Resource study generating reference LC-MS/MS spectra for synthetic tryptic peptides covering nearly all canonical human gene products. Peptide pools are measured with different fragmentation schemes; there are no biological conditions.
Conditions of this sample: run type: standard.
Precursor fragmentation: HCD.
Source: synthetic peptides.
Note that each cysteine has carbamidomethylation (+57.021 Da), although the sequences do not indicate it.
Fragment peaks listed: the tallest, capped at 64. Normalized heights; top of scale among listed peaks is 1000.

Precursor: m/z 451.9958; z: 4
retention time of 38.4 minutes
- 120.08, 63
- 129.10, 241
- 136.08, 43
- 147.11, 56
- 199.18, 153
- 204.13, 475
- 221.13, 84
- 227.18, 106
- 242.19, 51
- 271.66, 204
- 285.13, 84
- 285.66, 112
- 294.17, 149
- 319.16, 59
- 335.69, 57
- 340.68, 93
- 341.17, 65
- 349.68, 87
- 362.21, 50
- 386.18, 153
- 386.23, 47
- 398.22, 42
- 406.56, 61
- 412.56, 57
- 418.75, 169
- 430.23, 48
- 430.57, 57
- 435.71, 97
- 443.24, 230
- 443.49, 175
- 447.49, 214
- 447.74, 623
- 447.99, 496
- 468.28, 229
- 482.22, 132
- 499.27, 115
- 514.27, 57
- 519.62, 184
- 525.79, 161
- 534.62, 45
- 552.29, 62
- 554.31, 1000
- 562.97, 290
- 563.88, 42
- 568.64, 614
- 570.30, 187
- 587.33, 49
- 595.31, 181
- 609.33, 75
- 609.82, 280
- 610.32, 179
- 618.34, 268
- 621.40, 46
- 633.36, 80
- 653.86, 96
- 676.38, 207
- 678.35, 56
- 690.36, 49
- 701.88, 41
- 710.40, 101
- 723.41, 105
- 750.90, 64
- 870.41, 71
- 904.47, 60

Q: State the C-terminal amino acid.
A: Residue: lysine (K).

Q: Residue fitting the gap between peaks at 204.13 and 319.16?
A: The gap equals 115.03 and corresponds to aspartate (D), which has a residue mass of 115.03.

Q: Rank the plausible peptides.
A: TFHLAQGDVLKIYDGK [almost certain, 99%]

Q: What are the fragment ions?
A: 554.31 y10^2+, 447.74 precursor-NH3^4+, 568.64 y15^3+, 447.99 precursor-NH3^4+ M+1, 204.13 y2, 609.82 y11-NH3^2+, 618.34 y11^2+, 129.10 y1-H2O, 468.28 y8^2+, 447.49 precursor-H2O^4+, 570.30 b5, 519.62 y14^3+, 595.31 y5, 418.75 y7^2+, 525.79 y9^2+, 386.18 b3, 482.22 y4, 499.27 b4, 285.66 b5^2+, 723.41 y6, 710.40 y13^2+, 435.71 b8^2+, 653.86 y12^2+, 340.68 b6-H2O^2+, 349.68 b6^2+, 221.13 a2, 285.13 int. FH, 609.33 y11-H2O^2+, 870.41 b8, 341.17 b6-NH3^2+, 120.08 imm. F, 552.29 b5-H2O, 319.16 y3, 412.56 y11^3+, 147.11 y1, 242.19 int. LK, 362.21 y6^2+, 534.62 b14^3+, 136.08 imm. Y, 398.22 int. FHL, 701.88 y13-NH3^2+

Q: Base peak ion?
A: You are looking at y10^2+ at m/z 554.31, which corresponds to the last 10 residues (GDVLKIYDGK), charge 2+.

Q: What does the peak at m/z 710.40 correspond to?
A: The ion y13^2+ accounts for m/z 710.40: the last 13 residues (LAQGDVLKIYDGK), charge 2+.